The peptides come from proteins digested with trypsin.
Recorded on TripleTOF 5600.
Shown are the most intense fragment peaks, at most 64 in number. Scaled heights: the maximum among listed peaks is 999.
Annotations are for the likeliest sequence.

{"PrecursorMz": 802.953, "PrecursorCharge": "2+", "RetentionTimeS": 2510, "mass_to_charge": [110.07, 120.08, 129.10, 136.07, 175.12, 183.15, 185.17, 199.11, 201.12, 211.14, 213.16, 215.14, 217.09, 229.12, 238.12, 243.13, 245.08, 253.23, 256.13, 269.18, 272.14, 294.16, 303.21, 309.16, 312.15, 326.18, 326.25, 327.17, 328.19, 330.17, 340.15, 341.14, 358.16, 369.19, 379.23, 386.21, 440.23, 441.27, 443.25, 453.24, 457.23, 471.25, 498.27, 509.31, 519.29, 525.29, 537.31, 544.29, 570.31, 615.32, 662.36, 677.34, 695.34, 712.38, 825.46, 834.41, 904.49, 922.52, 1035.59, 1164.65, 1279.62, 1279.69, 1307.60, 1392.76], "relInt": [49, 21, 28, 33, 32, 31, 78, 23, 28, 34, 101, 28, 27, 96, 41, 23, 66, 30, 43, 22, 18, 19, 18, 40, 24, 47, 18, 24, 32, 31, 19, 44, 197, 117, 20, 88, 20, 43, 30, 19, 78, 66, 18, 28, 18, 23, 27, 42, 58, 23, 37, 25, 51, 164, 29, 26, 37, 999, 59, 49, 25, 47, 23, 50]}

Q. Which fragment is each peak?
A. 922.52 (y10) | 358.16 (int(LDE)) | 712.38 (y8) | 369.19 (y4-NH3) | 213.16 (b2) | 229.12 (int(LD)) | 386.21 (y4) | 185.17 (a2) | 457.23 (int(VLDE)) | 471.25 (int(LDEI)) | 245.08 (int(DE)) | 1035.59 (y11) | 570.31 (b5) | 695.34 (y8-NH3) | 1392.76 (y14) | 1164.65 (y12) | 1279.69 (y13) | 441.27 (b4) | 256.13 (int(PAS)) | 544.29 (y6) | 238.12 (int(PAS-H2O)) | 904.49 (y10-H2O) | 211.14 (int(IP)) | 328.19 (int(VLD)) | 175.12 (y1) | 183.15 (int(IP-CO)) | 825.46 (y9) | 509.31 (y11-H2O 2+) | 201.12 (int(LD-CO)) | 215.14 (int(EI-CO)) | 537.31 (int(PLPASA)) | 243.13 (int(EI)) | 615.32 (y7) | 379.23 (int(PLPA)) | 440.23 (y5-NH3) | 340.15 (int(LDE-H2O)) | 453.24 (y10-NH3 2+) | 326.25 (b3) | 272.14 (y3-NH3)

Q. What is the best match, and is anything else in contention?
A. LVLDEIPLPASAPGGR (0.99)

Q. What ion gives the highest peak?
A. The annotation at m/z 922.52 is y10, which stands for the last 10 residues (PLPASAPGGR), charge 1+.

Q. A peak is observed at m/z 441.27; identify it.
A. m/z: 441.27 | Ion: b4 | Description: the first 4 residues (LVLD), charge 1+

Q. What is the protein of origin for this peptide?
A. Aldehyde oxidase 3 (M1ZMP8), residues 494 to 509 (other genes whose proteins hold it: 1).

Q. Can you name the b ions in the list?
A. b2, b3, b4 and b5.